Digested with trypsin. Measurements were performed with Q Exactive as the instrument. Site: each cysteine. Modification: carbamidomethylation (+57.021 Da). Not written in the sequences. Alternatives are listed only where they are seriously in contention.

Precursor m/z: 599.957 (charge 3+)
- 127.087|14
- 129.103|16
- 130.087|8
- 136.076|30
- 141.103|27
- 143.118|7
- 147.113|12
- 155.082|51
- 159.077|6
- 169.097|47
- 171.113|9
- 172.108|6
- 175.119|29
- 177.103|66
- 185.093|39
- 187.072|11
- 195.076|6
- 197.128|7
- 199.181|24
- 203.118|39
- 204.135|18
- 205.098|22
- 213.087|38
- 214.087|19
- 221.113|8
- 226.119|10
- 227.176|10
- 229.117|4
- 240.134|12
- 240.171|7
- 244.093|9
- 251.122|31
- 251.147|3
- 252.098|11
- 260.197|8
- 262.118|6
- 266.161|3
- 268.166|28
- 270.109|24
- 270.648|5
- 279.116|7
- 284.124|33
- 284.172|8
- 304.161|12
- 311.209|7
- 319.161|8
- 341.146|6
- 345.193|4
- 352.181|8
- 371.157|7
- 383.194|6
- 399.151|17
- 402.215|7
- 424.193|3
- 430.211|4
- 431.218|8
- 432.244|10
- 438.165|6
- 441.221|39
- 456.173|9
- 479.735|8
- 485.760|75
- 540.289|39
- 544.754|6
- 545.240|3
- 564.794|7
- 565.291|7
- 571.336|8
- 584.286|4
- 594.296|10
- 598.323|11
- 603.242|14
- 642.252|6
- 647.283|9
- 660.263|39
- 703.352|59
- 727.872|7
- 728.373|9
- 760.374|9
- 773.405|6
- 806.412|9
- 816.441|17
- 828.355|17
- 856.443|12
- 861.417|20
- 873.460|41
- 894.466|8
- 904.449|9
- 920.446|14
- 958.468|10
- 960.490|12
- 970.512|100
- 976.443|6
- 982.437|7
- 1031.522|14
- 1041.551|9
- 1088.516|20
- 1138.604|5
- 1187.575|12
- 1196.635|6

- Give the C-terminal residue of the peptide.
  That is arginine (R).

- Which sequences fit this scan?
  DPGEGFGPAPGLYVHER
P(correct): 95%

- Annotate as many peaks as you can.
  y1 (175.119) | y2 (304.161) | y3 (441.221) | y3++ (221.113) | y4 (540.289) | y4++ (270.648) | y5 (703.352) | y5++ (352.181) | y6 (816.441) | y7 (873.460) | y8 (970.512) | y8++ (485.760) | y9 (1041.551) | y10 (1138.604) | b2 (213.087) | b3 (270.109) | b4 (399.151) | b5 (456.173) | b6 (603.242) | b7 (660.263) | b9 (828.355) | b11 (982.437) | y3-NH3 (424.193) | b2-H2O (195.076) | b3-H2O (252.098) | b5-H2O (438.165) | b7-H2O (642.252) | a2 (185.093) | a4 (371.157) | int PG-CO (127.087) | int PA-CO (141.103) | int GL-CO (143.118) | int PG (155.082) | int GE-CO (159.077) | int PA (169.097) | int GL (171.113) | int GF-CO (177.103) | int GE (187.072) | int GF (205.098) | int GPA (226.119) | int GEG (244.093) | int GFG (262.118) | int PGL (268.166) | int PGE (284.124) | int PGEG (341.146) | int PGEGFG (545.240) | imm. Y (136.076)

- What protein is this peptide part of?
  Poly(R)-hydroxyalkanoic acid synthase, class I (Pden_0958, A1B0M5), residues 756 to 772.